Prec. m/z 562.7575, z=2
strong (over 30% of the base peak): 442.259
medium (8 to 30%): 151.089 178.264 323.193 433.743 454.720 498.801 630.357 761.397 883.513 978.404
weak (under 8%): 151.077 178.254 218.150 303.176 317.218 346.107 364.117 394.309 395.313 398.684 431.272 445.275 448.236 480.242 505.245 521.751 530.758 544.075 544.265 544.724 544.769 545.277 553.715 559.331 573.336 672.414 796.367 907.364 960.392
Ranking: {"DTM(ox)MGQQVAK": "confident"}
Elemental formula: C44H77N13O17S2
Calculated monoisotopic mass: 1123.5002 Da
Backbone bonds with an ion: 9 of 9
Protein: Prostaglandin reductase 1 (PTGR1, Q14914)
Protein's organism: Homo sapiens
Ions assigned: 218.15 is y_2; 317.22 is y_3; 445.28 is y_4; 573.34 is y_5; 630.36 is y_6; 761.40 is y_7; 454.72 is y_8++; 505.25 is y_9++; 364.12 is b_3; 907.36 is b_8; 978.40 is b_9; 346.11 is b_3-H2O; 960.39 is b_9-H2O; 530.76 is parent-CH4SO++

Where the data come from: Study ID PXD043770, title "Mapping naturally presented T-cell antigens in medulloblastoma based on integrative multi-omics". Sampled organism(s): Homo sapiens. Tissue lysed in CHAPS buffer; HLA-I (W6/32) and HLA-II (Tü39/L243) immunoaffinity purification, TFA elution, ultrafiltration; some ZipTip C18 desalted, others direct injection; label-free DDA on Orbitrap Fusion Lumos. Experimental condition: material: brain tumor tissue; clinical group: medulloblastoma; extract: HLA class I immunoprecipitation (W6/32). Enzyme field: none; sample not digested. Instrument and fragmentation method: Orbitrap Fusion Lumos, CID.